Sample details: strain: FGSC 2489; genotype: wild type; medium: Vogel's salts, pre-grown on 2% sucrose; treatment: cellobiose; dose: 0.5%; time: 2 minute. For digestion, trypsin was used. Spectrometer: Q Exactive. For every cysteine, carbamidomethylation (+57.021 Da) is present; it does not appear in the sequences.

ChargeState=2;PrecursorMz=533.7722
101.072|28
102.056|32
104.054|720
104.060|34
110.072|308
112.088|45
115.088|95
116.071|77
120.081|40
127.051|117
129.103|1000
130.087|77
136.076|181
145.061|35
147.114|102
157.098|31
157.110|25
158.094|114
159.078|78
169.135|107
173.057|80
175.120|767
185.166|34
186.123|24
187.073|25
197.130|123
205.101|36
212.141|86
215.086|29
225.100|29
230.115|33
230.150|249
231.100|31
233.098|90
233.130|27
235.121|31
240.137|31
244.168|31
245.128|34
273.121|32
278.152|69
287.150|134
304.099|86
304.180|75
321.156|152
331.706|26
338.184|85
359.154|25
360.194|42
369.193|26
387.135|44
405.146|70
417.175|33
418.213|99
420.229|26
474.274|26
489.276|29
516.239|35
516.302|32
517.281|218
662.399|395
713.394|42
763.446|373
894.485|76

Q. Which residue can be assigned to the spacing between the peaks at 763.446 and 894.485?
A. Spacing 131.039 -> methionine (M), residue mass 131.040.

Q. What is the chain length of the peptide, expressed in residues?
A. 9 amino acid residues.

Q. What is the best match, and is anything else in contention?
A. GDMTKPVYR
Probability: 0.99

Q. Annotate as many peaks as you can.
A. 175.12 (y1), 104.05 (immonium M), 662.40 (y5), 763.45 (y6), 230.15 (internal TK), 517.28 (y4-NH3), 136.08 (immonium Y), 321.16 (y2-NH3), 197.13 (internal PV), 158.09 (y1-NH3), 169.14 (internal PV-CO), 233.10 (internal MT), 304.10 (b3), 212.14 (internal TK-H2O), 338.18 (y2), 173.06 (b2), 894.49 (y7), 405.15 (b4), 112.09 (immonium R-NH3), 387.14 (b4-H2O), 360.19 (internal PVY), 205.10 (internal MT-CO), 145.06 (a2), 215.09 (internal MT-H2O), 420.23 (y3-NH3), 331.71 (y5^2), 157.11 (y1-H2O)